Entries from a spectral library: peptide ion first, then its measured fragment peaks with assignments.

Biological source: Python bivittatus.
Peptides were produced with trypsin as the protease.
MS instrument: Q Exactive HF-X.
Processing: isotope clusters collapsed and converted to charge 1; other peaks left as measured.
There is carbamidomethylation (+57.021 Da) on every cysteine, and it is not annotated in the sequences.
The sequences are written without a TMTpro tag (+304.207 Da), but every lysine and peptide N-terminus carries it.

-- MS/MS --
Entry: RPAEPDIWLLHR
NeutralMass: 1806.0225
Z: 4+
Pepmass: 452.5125
#1 110.072 [52] "H immonium"
#2 156.077 [10]
#3 156.593 [16] "y2++"
#4 158.092 [16] "y1-NH3"
#5 159.092 [419] "W immonium"
#6 170.060 [17]
#7 175.119 [146] "y1"
#8 187.087 [30]
#9 213.087 [18] "internal PD"
#10 213.135 [13] "y3++"
#11 251.147 [52]
#12 272.176 [15]
#13 294.167 [11] "y2-H2O"
#14 295.151 [38] "y2-NH3"
#15 312.178 [94] "y2"
#16 364.232 [13] "internal LLH"
#17 408.235 [15] "y3-NH3"
#18 425.262 [228] "y3"
#19 485.266 [18]
#20 521.319 [14] "y4-NH3"
#21 538.346 [212] "y4"
#22 707.398 [31] "y5-NH3"
#23 724.425 [71] "y5"
#24 730.453 [25] "a4"
#25 741.421 [18] "b4-NH3"
#26 758.448 [87] "b4"
#27 809.391 [67]
#28 813.403 [20]
#29 815.410 [28]
#30 855.500 [11] "b5"
#31 872.526 [12]
#32 898.542 [50]
#33 903.639 [110]
#34 970.527 [999] "b6"
#35 1055.616 [25] "a7"
#36 1083.612 [196] "b7"
#37 1140.633 [40]
#38 1225.709 [16]
#39 1241.695 [47] "a8"
#40 1269.690 [81] "b8"
How sure: near certain

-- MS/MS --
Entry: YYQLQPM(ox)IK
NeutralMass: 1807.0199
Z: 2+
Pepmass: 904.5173
#1 110.072 [75]
#2 124.087 [28]
#3 136.076 [43] "Y immonium"
#4 138.055 [60]
#5 175.119 [55]
#6 179.170 [36]
#7 230.170 [263]
#8 232.177 [66]
#9 233.180 [161]
#10 245.096 [27] "internal PM(ox)"
#11 292.129 [34] "internal YQ"
#12 305.215 [259] "cleaved tag"
#13 323.225 [215]
#14 348.257 [39]
#15 376.288 [30]
#16 388.288 [73]
#17 392.246 [30]
#18 420.241 [46]
#19 440.283 [166] "a1"
#20 451.320 [554] "y1"
#21 468.278 [439] "b1"
#22 564.404 [192] "y2"
#23 584.359 [41]
#24 603.346 [68] "a2"
#25 631.342 [267] "b2"
#26 647.441 [62] "y3-CH4SO"
#27 648.360 [50]
#28 716.463 [42]
#29 731.406 [83] "a3"
#30 744.495 [999] "y4-CH4SO"
#31 759.401 [552] "b3"
#32 792.418 [108]
#33 808.493 [475] "y4"
#34 844.489 [110] "a4"
#35 854.542 [32]
#36 855.527 [140]
#37 872.483 [360] "b4"
#38 876.477 [27]
#39 889.511 [143]
#40 919.526 [53] "y5-NH3"
#41 932.610 [44]
#42 936.548 [29] "y5"
#43 972.548 [51] "a5"
#44 973.553 [51] "a5 isotope"
#45 985.635 [28] "y6-CH4SO"
#46 986.640 [42]
#47 1000.543 [742] "b5"
#48 1015.553 [28]
#49 1049.633 [29] "y6"
#50 1180.630 [51] "b7-CH4SO"
#51 1204.754 [37]
#52 1276.757 [62] "y8-CH4SO"
#53 1293.721 [34] "b8-CH4SO"
#54 1583.896 [210]
#55 1587.913 [309]
#56 1647.911 [128]
#57 1651.935 [27]
#58 1653.964 [29]
#59 1727.004 [68]
#60 1745.035 [461]
#61 1792.009 [31]
#62 1794.002 [28]
#63 2552.258 [45]
#64 2556.262 [61]
How sure: near certain